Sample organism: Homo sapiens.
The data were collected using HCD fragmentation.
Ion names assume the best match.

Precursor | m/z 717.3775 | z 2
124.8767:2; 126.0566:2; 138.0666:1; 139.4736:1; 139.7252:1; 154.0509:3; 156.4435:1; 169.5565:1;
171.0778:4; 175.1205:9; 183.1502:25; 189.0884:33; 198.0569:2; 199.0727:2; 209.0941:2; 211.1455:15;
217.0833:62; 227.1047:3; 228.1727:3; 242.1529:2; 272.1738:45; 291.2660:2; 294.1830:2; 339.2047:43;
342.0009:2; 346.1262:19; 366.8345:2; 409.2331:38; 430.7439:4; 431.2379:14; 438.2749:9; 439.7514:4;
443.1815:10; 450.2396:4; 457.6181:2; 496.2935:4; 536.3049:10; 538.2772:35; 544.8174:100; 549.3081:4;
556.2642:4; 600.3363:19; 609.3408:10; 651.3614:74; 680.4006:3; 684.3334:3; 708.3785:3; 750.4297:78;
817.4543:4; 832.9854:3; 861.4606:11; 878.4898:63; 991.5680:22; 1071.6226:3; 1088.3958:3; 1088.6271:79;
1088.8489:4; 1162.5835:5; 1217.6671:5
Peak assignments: y1 at 175.1205, internal PL-CO at 183.1502, a2 at 189.0884, b2-H2O at 199.0727, internal EP-H2O at 209.0941, internal PL at 211.1455, b2 at 217.0833, internal EP at 227.1047, internal LQ at 242.1529, y2 at 272.1738, internal PLQ at 339.2047, b3 at 346.1262, y3 at 409.2331, y7-H2O²⁺ at 430.7439, y7-NH3²⁺ at 431.2379, internal PLQV at 438.2749, y7²⁺ at 439.7514, b4 at 443.1815, y8²⁺ at 496.2935, y9-NH3²⁺ at 536.3049, y4 at 538.2772, y9²⁺ at 544.8174, b5 at 556.2642, y10-H2O²⁺ at 600.3363, y10²⁺ at 609.3408, y5 at 651.3614, internal PLQVLE at 680.4006, p-H2O²⁺ at 708.3785, y6 at 750.4297, y7-NH3 at 861.4606, y7 at 878.4898, y8 at 991.5680, y9 at 1088.6271, b10 at 1162.5835, y10 at 1217.6671
Ranking:
1. SEEPLQVLEHPR - 99%
Monoisotopic mass: 1432.7310 Da | Error: +6.6 ppm | Bonds covered: 10 of 11 | Source protein: Endoplasmic reticulum aminopeptidase 1 (ERAP1, Q9NZ08) | Residues: 116-127 | Organism: Homo sapiens